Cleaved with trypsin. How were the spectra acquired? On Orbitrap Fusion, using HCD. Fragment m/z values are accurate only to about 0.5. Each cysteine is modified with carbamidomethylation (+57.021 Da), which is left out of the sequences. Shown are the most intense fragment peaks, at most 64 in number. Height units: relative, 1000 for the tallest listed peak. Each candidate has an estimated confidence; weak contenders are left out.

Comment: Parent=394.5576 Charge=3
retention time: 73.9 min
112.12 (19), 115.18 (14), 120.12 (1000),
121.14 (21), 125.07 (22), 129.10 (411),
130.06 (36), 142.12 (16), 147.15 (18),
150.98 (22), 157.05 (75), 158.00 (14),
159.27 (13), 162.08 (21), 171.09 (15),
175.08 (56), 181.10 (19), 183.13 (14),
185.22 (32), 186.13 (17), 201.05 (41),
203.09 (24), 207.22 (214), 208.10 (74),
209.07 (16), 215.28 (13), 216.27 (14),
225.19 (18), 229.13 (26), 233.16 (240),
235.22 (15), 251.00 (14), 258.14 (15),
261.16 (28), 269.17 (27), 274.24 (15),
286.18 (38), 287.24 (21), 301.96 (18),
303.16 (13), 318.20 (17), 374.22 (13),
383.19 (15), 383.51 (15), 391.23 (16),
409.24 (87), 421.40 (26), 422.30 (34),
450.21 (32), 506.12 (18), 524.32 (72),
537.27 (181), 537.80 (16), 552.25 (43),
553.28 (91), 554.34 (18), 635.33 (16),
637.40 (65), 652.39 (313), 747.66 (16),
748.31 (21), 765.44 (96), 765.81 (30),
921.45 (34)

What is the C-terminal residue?
The residue is lysine (K).

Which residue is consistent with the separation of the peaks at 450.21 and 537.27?
The difference is 87.06, which corresponds to serine (S), residue mass 87.03.

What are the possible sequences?
FIGVIDSFRK
Est. probability: 99%

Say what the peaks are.
y3 450.21, y4 537.27, y4++ 269.17, y5 652.39, y6 765.44, y8 921.45, b2 261.16, y1-H2O 129.10, y2-NH3 286.18, a2 233.16, imm. F 120.12

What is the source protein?
Uncharacterized protein (AB1Y20_009519, A0AB34K4G8), residues 545 to 554.

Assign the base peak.
The peak at m/z 120.12 is the ion imm. F, which here means the immonium ion of phenylalanine.

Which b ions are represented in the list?
b2.